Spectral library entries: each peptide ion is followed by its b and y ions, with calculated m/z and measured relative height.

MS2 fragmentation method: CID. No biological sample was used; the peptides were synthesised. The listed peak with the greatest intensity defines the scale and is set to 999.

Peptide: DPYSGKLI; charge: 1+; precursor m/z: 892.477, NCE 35
376.150/30 "b3",
430.302/20 "y4",
463.182/40 "b4",
517.334/50 "y5",
520.204/50 "b5",
648.299/190 "b6",
680.398/60 "y6",
761.383/350 "b7",
777.451/999 "y7"

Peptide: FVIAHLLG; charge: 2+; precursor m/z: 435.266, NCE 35
189.123/20 "y2",
220.137/50 "y4++",
247.144/420 "b2",
312.197/30 "y6++",
341.208/30 "b6++",
360.228/50 "b3",
361.732/20 "y7++",
397.750/519 "b7++",
439.266/10 "y4",
510.303/130 "y5",
568.324/20 "b5",
623.388/999 "y6",
681.408/110 "b6",
722.456/20 "y7",
794.492/30 "b7"

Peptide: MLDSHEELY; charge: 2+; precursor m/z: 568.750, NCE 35
182.081/300 "y1",
245.132/70 "b2",
292.628/120 "b5++",
295.165/230 "y2",
357.150/20 "b6++",
360.159/30 "b3",
421.671/80 "b7++",
424.208/20 "y3",
446.688/40 "y7++",
447.191/40 "b4",
478.213/420 "b8++",
503.230/30 "y8++",
553.250/20 "y4",
584.250/40 "b5",
713.292/40 "b6",
777.341/40 "y6",
842.335/490 "b7",
892.368/280 "y7",
955.419/999 "b8",
1005.452/70 "y8"

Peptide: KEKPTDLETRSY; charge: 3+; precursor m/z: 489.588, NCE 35
182.081/61 "y1",
258.145/30 "b2",
269.113/61 "y2",
350.187/272 "b6++",
384.698/363 "y6++",
386.240/30 "b3",
406.729/242 "b7++",
425.214/212 "y3",
471.251/242 "b8++",
526.262/999 "y4",
541.262/91 "y9++",
584.340/30 "b5",
599.825/91 "b10++",
605.309/212 "y10++",
643.341/91 "b11++",
655.305/878 "y5",
669.830/454 "y11++",
699.367/91 "b6",
768.389/363 "y6",
883.416/61 "y7",
1081.516/61 "y9"

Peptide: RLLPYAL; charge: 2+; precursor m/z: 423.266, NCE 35
132.102/160 "y1",
203.139/130 "y2",
322.200/10 "b5++",
357.719/450 "b6++",
383.277/220 "b3",
463.255/240 "y4",
576.339/10 "y5",
643.393/270 "b5",
714.430/999 "b6"

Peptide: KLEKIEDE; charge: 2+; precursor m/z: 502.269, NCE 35
148.060/69 "y1",
242.186/69 "b2",
263.087/310 "y2",
371.229/241 "b3",
392.130/69 "y3",
428.742/930 "b7++",
438.221/344 "y7++",
612.408/207 "b5",
633.309/207 "y5",
741.451/310 "b6",
762.352/620 "y6",
856.477/138 "b7",
875.436/999 "y7"

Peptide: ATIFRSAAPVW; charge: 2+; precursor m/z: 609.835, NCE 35
205.097/70 "y1",
304.166/20 "y2",
401.218/629 "y3",
458.256/60 "b9++",
472.255/200 "y4",
507.790/170 "b10++",
523.793/80 "y9++",
543.293/60 "y5",
574.317/20 "y10++",
589.346/50 "b5",
630.325/20 "y6",
676.378/10 "b6",
747.415/220 "b7",
786.426/30 "y7",
818.452/999 "b8",
933.494/50 "y8",
1014.573/300 "b10",
1046.578/20 "y9"